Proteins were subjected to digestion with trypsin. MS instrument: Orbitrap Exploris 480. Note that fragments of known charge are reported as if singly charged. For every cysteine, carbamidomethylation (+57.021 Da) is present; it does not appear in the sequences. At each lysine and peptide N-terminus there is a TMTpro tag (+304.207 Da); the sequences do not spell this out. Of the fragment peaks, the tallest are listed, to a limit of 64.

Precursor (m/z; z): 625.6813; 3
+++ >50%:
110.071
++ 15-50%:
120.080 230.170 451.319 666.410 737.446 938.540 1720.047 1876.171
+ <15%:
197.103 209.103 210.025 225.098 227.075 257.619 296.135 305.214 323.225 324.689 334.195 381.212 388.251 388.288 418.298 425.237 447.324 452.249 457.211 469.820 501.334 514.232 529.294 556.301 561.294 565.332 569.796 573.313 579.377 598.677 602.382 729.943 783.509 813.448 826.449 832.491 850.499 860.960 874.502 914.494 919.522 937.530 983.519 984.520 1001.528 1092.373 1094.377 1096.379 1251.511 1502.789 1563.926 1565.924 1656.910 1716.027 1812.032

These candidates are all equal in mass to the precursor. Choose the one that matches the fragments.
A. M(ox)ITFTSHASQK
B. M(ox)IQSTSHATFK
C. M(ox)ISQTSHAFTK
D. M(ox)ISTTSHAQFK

A. Matches (b and y ions) = 11 for A, 3 for B, 3 for C and 3 for D.

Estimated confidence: almost certain
Interpreted peaks: {"H immonium": 110.071, "F immonium": 120.080, "int. SH-CO": 197.103, "int. HA": 209.103, "int. SH": 225.098, "int. SHA": 296.135, "tag ion": 305.214, "y1+": 451.319, "b1+": 452.249, "b2-CH4SO+": 501.334, "b2+": 565.332, "b7++": 569.796, "y2+": 579.377, "b3-CH4SO+": 602.382, "y3+": 666.410, "y4+": 737.446, "b4+": 813.448, "b5-CH4SO+": 850.499, "y5+": 874.502, "b5+": 914.494, "b6-CH4SO+": 937.530, "b6-H2O+": 983.519, "b6+": 1001.528}